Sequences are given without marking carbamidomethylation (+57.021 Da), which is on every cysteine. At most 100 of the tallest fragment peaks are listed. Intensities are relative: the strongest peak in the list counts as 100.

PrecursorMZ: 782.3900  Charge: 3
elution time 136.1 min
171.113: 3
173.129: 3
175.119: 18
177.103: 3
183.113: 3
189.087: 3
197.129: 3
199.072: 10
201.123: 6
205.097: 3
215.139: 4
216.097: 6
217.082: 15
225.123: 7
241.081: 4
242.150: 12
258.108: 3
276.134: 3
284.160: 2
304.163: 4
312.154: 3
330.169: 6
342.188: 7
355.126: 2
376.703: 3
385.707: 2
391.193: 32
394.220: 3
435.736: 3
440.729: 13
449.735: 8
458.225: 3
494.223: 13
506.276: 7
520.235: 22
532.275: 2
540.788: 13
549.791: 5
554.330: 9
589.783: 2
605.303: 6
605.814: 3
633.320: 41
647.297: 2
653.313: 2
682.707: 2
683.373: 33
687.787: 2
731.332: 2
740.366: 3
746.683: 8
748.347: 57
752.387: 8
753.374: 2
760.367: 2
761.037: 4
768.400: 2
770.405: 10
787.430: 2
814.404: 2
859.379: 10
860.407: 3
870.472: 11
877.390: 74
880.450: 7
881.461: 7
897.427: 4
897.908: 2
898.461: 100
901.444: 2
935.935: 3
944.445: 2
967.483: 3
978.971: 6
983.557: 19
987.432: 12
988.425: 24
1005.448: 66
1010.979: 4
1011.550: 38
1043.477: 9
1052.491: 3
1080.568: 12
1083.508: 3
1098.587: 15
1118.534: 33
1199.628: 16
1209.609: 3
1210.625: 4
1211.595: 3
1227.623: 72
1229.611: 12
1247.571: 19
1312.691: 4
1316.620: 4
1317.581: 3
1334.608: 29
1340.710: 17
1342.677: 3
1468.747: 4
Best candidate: [Acetyl]-IRELESQISELQEDLESER, probability 99%
Chemical formula: C97H161N27O40 | Monoisotopic mass: 2344.1394 Da | Bond coverage: 15 of 18 | Protein match: Myosin-9 (MYH9, P35579) | Position in protein: 1106-1124 | Species: Homo sapiens
Peak identities: 173.129 is IS-CO internal, 175.119 is y1, 183.113 is IS-H2O internal, 189.087 is ES-CO internal, 199.072 is ES-H2O internal, 201.123 is IS internal, 216.097 is SQ internal, 217.082 is ES internal, 242.150 is QI internal, 258.108 is QE internal, 304.163 is y2, 312.154 is LES-H2O internal, 330.169 is LES internal, 342.188 is b5++, 376.703 is b6-H2O++, 385.707 is b6++, 391.193 is y3, 440.729 is b7-H2O++, 449.735 is b7++, 458.225 is LESQ internal, 494.223 is y8-H2O++, 506.276 is b8++, 520.235 is y4, 540.788 is b9-H2O++, 549.791 is b9++, 554.330 is b4, 605.303 is b10-H2O++, 633.320 is y5, 683.373 is b5, 731.332 is y6-NH3, 748.347 is y6, 752.387 is b6-H2O, 753.374 is b6-NH3, 770.405 is b6, 859.379 is y7-H2O, 870.472 is a7, 877.390 is y7, 880.450 is b7-H2O, 898.461 is b7, 944.445 is y16-NH3++, 983.557 is a8, 987.432 is y8-H2O, 988.425 is y8-NH3, 1005.448 is y8, 1011.550 is b8, 1080.568 is b9-H2O, 1098.587 is b9, 1118.534 is y9, 1199.628 is a10, 1209.609 is b10-H2O, 1227.623 is b10, 1247.571 is y10, 1317.581 is y11-NH3, 1334.608 is y11, 1340.710 is b11, 1468.747 is b12

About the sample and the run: Species sampled: Homo sapiens. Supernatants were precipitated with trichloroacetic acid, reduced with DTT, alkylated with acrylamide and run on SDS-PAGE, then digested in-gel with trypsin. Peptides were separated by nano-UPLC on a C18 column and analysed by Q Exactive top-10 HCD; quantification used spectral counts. Digestion: trypsin. The peptide ions were fragmented by HCD.